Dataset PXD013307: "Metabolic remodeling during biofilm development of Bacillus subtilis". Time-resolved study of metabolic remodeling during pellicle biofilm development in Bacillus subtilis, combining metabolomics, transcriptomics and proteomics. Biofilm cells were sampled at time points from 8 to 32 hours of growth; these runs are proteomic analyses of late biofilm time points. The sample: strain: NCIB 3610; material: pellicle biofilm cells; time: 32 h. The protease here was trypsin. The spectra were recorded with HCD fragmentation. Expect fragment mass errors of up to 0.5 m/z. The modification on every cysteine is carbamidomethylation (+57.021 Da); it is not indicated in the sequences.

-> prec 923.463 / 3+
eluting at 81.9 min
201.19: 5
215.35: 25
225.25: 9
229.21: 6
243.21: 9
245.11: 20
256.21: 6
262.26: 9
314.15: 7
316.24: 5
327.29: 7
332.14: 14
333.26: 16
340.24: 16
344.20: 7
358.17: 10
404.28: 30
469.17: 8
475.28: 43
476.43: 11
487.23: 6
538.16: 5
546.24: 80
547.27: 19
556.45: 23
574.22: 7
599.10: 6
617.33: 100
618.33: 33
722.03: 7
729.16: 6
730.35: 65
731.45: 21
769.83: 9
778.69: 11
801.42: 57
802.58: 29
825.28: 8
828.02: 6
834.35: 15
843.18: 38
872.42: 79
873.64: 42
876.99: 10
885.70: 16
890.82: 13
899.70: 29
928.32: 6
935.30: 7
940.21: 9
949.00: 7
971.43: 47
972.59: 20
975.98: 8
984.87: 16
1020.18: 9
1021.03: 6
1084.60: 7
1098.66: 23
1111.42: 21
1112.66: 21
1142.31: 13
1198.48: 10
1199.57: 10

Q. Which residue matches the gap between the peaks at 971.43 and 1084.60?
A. The difference is 113.17, which corresponds to leucine or isoleucine (L/I), residue mass 113.08.

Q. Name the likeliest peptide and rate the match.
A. ELDESPDGIHTFLDDIVAALAAAAASR [high, 99%]

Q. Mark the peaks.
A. b2 243.21, y2-NH3 245.11, y3 333.26, b3 358.17, y4 404.28, b4-H2O 469.17, y5 475.28, y5 iso1 476.43, b4 487.23, y6 546.24, b5 574.22, y7 617.33, y7 iso1 618.33, y8 730.35, y8 iso1 731.45, y9 801.42, y9 iso1 802.58, b8-H2O 825.28, b15^2+ or b8 843.18, y10 872.42, b16^2+ 899.70, b17^2+ 949.00, y11 971.43, y11 iso1 972.59, b18^2+ 984.87, b19^2+ 1020.18, y12 1084.60, y13 1199.57

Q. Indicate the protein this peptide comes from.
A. Uncharacterized protein YpjQ (ypjQ, P54173), residues 129 to 155.

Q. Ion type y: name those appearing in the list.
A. y3, y4, y5, y6, y7, y8, y9, y10, y11, y12 and y13.